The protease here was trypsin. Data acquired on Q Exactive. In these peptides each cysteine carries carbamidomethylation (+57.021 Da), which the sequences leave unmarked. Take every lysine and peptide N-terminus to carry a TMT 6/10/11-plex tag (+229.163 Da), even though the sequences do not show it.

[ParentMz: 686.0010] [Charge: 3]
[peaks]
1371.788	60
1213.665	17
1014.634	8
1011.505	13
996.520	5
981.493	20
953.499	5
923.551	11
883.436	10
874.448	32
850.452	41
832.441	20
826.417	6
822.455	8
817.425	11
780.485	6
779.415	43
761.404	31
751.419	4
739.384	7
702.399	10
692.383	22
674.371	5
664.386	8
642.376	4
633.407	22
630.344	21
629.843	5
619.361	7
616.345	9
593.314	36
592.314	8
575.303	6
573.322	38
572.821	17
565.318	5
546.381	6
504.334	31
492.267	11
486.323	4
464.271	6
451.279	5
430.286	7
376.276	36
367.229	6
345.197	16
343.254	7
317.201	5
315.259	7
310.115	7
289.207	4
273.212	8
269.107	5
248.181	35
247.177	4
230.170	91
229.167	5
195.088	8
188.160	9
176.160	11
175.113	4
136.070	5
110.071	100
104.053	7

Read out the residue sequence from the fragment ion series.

Precursor at m/z 686.0010 and 3+, hence neutral mass 2054.981 Da.

Reading from the C-terminal end, the y series starts at water plus a proton (19.018):
y1 376.276: +357.258 = K(+229.16)
y2 504.334: +128.058 = Q
y3 619.361: +115.027 = D
End of the y ladder to MH+: 1436.63 = an unread stretch

With a proton (1.007) as the starting point, the b ladder from the N-terminus reads:
b1 345.197: +344.190 = D with the terminal +229.16
b2 492.267: +147.070 = F
b3 593.314: +101.047 = T
b4 692.383: +99.069 = V
b5 779.415: +87.032 = S
b6 850.452: +71.037 = A
b7 981.493: +131.041 = M

Across the two ladders, b 981.493 to the complement of y 619.361: 456.14 = an unread stretch

Putting the steps together: DFTVSAM[456.14]DQK. This is not a full sequence.

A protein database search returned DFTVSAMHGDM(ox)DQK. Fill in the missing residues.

456.14 = HGDM(ox) (calculated 456.143)
Calculated mass 2054.981 Da; observed 2054.981 Da.

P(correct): 98%
Fragment matches:
376.28  y1 +K
504.33  y2 +Q
619.36  y3 +D
345.20  b1 +D
492.27  b2 +F
593.31  b3 +T
692.38  b4 +V
779.42  b5 +S
850.45  b6 +A
981.49  b7 +M
486.32  y2-H2O
702.40  y4-CH4SO
817.43  y5-CH4SO
874.45  y6-CH4SO
1011.51  y7-CH4SO
575.30  b3-H2O
674.37  b4-H2O
761.40  b5-H2O
832.44  b6-H2O
317.20  a1
464.27  a2
565.32  a3
664.39  a4
751.42  a5
822.46  a6
953.50  a7
195.09  internal HG
269.11  internal MH
310.12  internal HGD
104.05  imm M
110.07  imm H
230.17  whole tag